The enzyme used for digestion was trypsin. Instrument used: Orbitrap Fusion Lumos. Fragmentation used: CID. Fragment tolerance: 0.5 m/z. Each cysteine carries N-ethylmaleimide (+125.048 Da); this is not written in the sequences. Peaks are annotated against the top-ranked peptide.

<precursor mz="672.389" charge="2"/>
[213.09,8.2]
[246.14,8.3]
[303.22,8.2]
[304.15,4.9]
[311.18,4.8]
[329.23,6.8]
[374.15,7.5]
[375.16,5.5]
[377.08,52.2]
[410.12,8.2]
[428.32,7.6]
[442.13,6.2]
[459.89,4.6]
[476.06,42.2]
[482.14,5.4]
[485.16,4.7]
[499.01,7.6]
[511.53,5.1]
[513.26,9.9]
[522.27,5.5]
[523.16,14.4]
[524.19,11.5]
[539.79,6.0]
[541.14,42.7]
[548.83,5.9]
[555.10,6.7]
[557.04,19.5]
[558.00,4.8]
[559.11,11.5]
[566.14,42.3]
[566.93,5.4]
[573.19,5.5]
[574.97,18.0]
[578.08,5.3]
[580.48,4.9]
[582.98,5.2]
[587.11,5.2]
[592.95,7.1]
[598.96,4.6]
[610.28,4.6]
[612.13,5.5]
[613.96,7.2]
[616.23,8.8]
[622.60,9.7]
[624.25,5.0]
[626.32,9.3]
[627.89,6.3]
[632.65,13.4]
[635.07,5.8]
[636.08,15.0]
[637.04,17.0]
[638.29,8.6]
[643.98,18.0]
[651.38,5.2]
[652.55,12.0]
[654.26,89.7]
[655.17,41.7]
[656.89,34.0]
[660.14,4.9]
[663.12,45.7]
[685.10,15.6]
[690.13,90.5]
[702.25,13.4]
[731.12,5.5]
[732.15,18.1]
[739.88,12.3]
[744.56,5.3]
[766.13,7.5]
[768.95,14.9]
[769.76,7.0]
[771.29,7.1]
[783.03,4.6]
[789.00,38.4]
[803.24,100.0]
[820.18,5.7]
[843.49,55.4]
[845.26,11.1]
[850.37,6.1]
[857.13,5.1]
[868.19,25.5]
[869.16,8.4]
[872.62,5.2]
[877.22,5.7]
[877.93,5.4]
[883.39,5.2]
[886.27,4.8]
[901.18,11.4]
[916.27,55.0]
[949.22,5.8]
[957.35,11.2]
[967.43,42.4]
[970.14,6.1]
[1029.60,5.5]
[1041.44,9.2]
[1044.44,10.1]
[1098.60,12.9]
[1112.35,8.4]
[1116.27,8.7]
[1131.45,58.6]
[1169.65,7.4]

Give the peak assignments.
377.08 -> y3+ | 476.06 -> y4+ | 690.13 -> y6+ | 803.24 -> y7+ | 916.27 -> y8+ | 1044.44 -> y9+ | 1131.45 -> y10+ | 566.14 -> y10++ | 622.60 -> y11++ | 213.09 -> b2+ | 541.14 -> b5+ | 654.26 -> b6+ | 868.19 -> b8+ | 967.43 -> b9+ | 410.12 -> b4-H2O+ | 523.16 -> b5-H2O+ | 850.37 -> b8-H2O+ | 663.12 -> precursor-H2O++ | 655.17 -> b6+ M+1 | 869.16 -> b8+ M+1

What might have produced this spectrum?
VLSQLIDVVMAR
Conf.: near certain, 99%